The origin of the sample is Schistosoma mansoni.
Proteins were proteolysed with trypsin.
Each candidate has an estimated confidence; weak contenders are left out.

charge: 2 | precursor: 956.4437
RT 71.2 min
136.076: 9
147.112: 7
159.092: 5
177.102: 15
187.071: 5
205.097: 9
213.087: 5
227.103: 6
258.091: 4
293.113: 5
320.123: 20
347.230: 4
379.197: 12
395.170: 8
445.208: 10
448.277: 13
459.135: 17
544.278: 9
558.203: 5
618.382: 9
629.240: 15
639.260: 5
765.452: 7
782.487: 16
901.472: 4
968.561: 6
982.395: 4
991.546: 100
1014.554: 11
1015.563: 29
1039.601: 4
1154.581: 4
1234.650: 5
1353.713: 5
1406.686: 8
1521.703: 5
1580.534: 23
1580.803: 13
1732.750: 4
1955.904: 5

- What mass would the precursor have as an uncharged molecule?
  1910.873 Da. Working: subtract the proton mass 1.00728 from the m/z, then multiply by 2.

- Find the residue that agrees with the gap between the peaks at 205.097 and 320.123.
  The distance between the peaks is 115.026, which fits the residue mass of aspartate (D), 115.027.

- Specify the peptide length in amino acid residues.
  A total of 18 residues.

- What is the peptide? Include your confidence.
  GFDADGDGWPEFAVTSLK [99%]

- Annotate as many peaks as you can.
  - y9, 991.55
- b3, 320.12
- a2, 177.10
- y4, 448.28
- PEFA internal, 445.21
- b2, 205.10
- y6, 618.38
- PEFAV internal, 544.28
- y13, 1406.69
- y1, 147.11
- y7, 765.45
- PE internal, 227.10
- Imm-W, 159.09
- y11, 1234.65
- DA internal, 187.07
- y3, 347.23

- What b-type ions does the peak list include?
  b2 and b3.

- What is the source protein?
  Putative integrin alpha-ps (A0A3Q0KSP5), residues 563 to 580 (not unique: other genes encoding it, 1).

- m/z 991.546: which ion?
  The annotation at m/z 991.546 is y9, which stands for the last 9 residues (PEFAVTSLK), charge 1+.

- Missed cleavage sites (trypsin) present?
  None present.